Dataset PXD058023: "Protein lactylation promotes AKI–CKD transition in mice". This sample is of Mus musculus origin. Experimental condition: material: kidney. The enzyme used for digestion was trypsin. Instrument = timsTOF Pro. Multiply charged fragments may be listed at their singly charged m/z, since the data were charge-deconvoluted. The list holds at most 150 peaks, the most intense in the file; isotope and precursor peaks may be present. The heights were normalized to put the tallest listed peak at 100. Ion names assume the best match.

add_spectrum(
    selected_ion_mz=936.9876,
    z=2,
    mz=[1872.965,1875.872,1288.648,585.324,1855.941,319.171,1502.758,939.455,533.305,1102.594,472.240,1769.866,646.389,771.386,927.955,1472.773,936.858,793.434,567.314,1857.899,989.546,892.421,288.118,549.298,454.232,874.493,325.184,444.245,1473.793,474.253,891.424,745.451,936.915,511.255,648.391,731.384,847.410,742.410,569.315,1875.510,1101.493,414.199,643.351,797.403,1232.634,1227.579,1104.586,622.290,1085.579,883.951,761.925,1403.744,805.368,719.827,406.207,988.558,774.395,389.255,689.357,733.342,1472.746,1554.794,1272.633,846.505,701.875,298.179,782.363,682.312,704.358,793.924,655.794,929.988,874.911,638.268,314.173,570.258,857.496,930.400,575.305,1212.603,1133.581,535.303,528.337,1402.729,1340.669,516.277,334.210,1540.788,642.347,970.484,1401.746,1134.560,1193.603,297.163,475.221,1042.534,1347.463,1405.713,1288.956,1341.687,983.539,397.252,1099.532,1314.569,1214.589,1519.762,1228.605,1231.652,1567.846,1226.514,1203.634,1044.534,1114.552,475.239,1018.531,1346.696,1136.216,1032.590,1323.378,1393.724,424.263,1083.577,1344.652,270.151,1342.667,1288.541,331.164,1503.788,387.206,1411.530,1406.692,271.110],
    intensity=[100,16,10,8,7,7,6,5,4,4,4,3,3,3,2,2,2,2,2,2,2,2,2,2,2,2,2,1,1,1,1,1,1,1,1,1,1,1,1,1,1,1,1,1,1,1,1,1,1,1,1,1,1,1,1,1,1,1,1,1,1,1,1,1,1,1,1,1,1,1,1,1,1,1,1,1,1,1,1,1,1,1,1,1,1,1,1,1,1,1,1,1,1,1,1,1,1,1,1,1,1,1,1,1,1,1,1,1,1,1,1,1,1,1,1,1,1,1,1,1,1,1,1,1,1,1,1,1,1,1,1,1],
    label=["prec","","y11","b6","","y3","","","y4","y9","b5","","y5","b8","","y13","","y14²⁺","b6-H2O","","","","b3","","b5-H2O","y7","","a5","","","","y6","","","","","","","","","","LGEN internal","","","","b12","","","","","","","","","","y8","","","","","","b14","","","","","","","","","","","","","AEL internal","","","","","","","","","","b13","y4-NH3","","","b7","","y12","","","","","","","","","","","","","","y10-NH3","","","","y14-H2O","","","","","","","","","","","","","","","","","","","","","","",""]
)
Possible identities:
1. SAELALGENNEVLK[hydroxyisobutyryl]SGR | 0.90
Modifications: hydroxyisobutyrylation on K14
Formula: C78H133N23O30
Theoretical neutral mass: 1871.9589 Da
Cleavages seen: 12 of 16
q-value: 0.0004
Protein match: Aspartate aminotransferase, mitochondrial (Got2, P05202)
Residues: 109-125
Observed mass: 1871.961 Da